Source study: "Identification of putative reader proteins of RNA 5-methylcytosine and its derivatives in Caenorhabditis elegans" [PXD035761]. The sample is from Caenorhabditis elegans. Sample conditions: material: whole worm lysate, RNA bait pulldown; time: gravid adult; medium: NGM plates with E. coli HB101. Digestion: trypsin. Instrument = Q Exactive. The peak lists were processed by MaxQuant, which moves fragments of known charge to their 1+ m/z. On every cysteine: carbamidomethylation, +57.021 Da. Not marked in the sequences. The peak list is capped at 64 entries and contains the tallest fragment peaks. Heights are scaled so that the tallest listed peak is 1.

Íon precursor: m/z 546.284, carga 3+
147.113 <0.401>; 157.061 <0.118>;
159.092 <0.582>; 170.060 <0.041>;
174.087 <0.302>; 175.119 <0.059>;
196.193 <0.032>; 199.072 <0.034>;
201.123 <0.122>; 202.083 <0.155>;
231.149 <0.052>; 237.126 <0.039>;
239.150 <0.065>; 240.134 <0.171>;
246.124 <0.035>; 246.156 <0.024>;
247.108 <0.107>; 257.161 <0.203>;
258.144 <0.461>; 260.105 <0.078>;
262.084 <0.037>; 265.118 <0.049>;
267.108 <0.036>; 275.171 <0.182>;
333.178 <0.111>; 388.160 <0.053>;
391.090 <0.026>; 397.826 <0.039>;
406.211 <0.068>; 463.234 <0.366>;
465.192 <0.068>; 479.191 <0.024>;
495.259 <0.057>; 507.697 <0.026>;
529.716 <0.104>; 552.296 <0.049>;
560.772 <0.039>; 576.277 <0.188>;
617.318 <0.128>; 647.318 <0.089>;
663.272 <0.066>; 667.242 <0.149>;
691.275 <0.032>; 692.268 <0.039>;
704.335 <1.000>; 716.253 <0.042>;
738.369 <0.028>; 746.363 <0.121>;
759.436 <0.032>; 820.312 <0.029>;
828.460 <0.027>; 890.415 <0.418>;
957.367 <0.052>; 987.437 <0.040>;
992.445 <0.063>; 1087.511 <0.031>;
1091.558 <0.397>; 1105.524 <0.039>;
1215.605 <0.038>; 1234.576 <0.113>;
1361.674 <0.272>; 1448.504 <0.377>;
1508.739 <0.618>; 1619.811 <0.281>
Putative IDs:
  KFEEDRLAMLEQK, high, 99%
Chemical formula: C71H117N19O23S
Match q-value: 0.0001
Species: Caenorhabditis elegans
Neutral mass: 1635.830 Da
Order not fixed by the main ion series: D5-A8
Fragment ions:
147.113 <0.401> "y1"; 157.061 <0.118> "none";
159.092 <0.582> "none"; 170.060 <0.041> "none";
174.087 <0.302> "none"; 175.119 <0.059> "none";
196.193 <0.032> "none"; 199.072 <0.034> "none";
201.123 <0.122> "none"; 202.083 <0.155> "none";
231.149 <0.052> "none"; 237.126 <0.039> "none";
239.150 <0.065> "none"; 240.134 <0.171> "none";
246.124 <0.035> "none"; 246.156 <0.024> "none";
247.108 <0.107> "none"; 257.161 <0.203> "y2-H2O";
258.144 <0.461> "y2-NH3"; 260.105 <0.078> "none";
262.084 <0.037> "none"; 265.118 <0.049> "none";
267.108 <0.036> "none"; 275.171 <0.182> "y2";
333.178 <0.111> "none"; 388.160 <0.053> "none";
391.090 <0.026> "none"; 397.826 <0.039> "none";
406.211 <0.068> "none"; 463.234 <0.366> "none";
465.192 <0.068> "none"; 479.191 <0.024> "none";
495.259 <0.057> "b8++"; 507.697 <0.026> "none";
529.716 <0.104> "none"; 552.296 <0.049> "y9++";
560.772 <0.039> "b9++"; 576.277 <0.188> "none";
617.318 <0.128> "b10++"; 647.318 <0.089> "none";
663.272 <0.066> "none"; 667.242 <0.149> "none";
691.275 <0.032> "none"; 692.268 <0.039> "none";
704.335 <1.000> "none"; 716.253 <0.042> "none";
738.369 <0.028> "none"; 746.363 <0.121> "y12-NH3++";
759.436 <0.032> "none"; 820.312 <0.029> "none";
828.460 <0.027> "none"; 890.415 <0.418> "none";
957.367 <0.052> "none"; 987.437 <0.040> "none";
992.445 <0.063> "none"; 1087.511 <0.031> "none";
1091.558 <0.397> "none"; 1105.524 <0.039> "none";
1215.605 <0.038> "none"; 1234.576 <0.113> "none";
1361.674 <0.272> "y11"; 1448.504 <0.377> "none";
1508.739 <0.618> "y12"; 1619.811 <0.281> "none"